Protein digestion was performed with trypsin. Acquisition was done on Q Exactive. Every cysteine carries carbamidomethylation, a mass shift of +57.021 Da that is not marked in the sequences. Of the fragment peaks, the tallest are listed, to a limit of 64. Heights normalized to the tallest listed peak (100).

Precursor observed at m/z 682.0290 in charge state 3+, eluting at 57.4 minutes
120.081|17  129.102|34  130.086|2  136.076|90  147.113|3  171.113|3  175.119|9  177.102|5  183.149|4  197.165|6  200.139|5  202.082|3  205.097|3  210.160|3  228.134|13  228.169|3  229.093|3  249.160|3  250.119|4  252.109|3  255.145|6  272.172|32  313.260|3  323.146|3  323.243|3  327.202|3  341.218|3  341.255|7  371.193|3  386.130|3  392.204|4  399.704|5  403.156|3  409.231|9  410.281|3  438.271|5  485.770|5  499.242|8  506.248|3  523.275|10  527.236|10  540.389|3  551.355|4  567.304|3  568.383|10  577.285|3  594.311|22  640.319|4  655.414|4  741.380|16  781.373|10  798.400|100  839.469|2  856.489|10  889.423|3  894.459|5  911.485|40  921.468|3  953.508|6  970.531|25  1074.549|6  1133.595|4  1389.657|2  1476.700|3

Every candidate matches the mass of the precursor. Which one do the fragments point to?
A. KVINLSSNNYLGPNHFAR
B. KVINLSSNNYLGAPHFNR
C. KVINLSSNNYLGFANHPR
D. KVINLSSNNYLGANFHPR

Candidate C. Tally of matched b and y ions: 18 for A, 18 for B, 22 for C and 20 for D.

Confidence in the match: 0.99
Peak identities:
y1: 175.12
y2: 272.17
y3: 409.23
y4: 523.28
y5: 594.31
y6: 741.38
y6²⁺: 371.19
y7: 798.40
y7²⁺: 399.70
y8: 911.49
y9: 1074.55
y12: 1389.66
y13: 1476.70
b2: 228.17
b3: 341.26
b5: 568.38
b6: 655.41
b8: 856.49
b9: 970.53
b9²⁺: 485.77
b10: 1133.60
b10²⁺: 567.30
y2-NH3: 255.15
y3-NH3: 392.20
y4-NH3: 506.25
y5-NH3: 577.29
y7-NH3: 781.37
y8-NH3: 894.46
b2-H2O: 210.16
b3-H2O: 323.24
b4-NH3: 438.27
b5-NH3: 551.36
b8-NH3: 839.47
b9-NH3: 953.51
a3: 313.26
a5: 540.39
int. LG: 171.11
int. GF-CO: 177.10
int. IN-CO: 200.14
int. SN: 202.08
int. GF: 205.10
int. IN: 228.13
int. NN: 229.09
int. NH: 252.11
int. ANH: 323.15
int. VIN: 327.20
int. INL: 341.22
int. SSNN: 403.16
immonium F: 120.08
immonium Y: 136.08